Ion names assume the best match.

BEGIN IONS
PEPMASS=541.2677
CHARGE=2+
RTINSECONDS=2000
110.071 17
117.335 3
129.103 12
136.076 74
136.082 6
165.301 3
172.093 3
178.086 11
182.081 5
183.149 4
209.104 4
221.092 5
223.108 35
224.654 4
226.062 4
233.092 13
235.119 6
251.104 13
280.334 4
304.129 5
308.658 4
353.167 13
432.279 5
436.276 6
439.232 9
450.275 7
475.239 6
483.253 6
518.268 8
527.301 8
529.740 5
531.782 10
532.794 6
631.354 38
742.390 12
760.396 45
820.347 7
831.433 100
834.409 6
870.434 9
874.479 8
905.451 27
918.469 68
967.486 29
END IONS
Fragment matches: {"831.433": "y8", "136.076": "Imm-Y", "918.469": "y9", "760.396": "y7", "631.354": "y6", "223.108": "a2", "905.451": "b8", "233.092": "b2-H2O", "251.104": "b2", "742.390": "y7-H2O", "518.268": "y5", "834.409": "b7", "304.129": "b3-H2O"}
Putative peptide: YSAELRNASA (confident)
PTMs: none; Theoretical neutral mass: 1080.5200 Da; Explained intensity: 66%; Bond coverage: 7 of 9; Observed mass: 1080.521 Da

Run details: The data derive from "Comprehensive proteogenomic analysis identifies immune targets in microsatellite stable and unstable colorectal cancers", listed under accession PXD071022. Derived from Homo sapiens. Recorded for this sample: material: primary tumor tissue (colon); clinical group: colorectal adenocarcinoma; extract: HLA class I peptides (W6/32 immunoprecipitation). Keep in mind that nobody digested this sample with a protease before measuring it. Spectrometer: Orbitrap Ascend.